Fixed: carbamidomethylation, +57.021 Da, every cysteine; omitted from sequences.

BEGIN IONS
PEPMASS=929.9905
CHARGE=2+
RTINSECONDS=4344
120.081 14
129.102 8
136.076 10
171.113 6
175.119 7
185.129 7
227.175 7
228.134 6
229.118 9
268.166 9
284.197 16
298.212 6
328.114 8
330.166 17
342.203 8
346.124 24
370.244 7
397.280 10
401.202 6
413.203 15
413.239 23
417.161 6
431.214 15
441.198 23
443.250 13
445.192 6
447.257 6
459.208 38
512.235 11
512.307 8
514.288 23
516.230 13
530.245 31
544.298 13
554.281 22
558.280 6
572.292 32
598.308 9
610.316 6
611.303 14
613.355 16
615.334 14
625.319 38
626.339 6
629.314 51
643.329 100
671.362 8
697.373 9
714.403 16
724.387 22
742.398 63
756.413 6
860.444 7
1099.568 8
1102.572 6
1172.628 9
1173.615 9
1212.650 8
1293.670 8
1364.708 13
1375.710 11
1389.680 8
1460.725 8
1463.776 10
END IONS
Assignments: 629.314 = y12-NH3^2, 413.239 = int. ILAD, 330.166 = int. ESI, 268.166 = b3-H2O, 1173.615 = y11, 1389.680 = y13, 1460.725 = y14, 860.444 = y8, 175.119 = y1, 417.161 = int. DTAE, 298.212 = int. ILA, 445.192 = int. ESID, 1102.572 = y10, 401.202 = int. LADT
Rank 1: ATILADTAELAESIDVAR
Estimated confidence: 90%
Also possible: none
Mods: none; Calculated mass: 1857.9684 Da; Precursor error: -1.0 ppm; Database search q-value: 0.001; Neutral mass: 1857.966 Da; Order taken from the database: A1-L4, D6-T7, E9-L10, A11-A17

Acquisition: The digestion used trypsin. Fragmentation: HCD; instrument: Orbitrap Exploris 480.